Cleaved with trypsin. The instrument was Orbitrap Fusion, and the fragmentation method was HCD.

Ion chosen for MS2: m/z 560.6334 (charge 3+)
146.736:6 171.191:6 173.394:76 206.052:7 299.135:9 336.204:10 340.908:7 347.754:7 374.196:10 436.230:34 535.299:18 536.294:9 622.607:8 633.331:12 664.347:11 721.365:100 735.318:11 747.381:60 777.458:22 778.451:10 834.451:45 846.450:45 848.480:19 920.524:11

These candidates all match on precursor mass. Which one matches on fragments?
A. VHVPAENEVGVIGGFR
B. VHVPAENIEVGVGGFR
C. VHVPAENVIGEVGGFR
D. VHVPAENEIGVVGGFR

Option C: VHVPAENVIGEVGGFR.

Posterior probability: 99%
Ions assigned: b_3 (336.204) | b_7^2+ (374.196) | y_4 (436.230) | y_5 (535.299) | b_6 (633.331) | y_6 (664.347) | y_7 (721.365) | b_7 (747.381) | y_8 (834.451) | b_8 (846.450)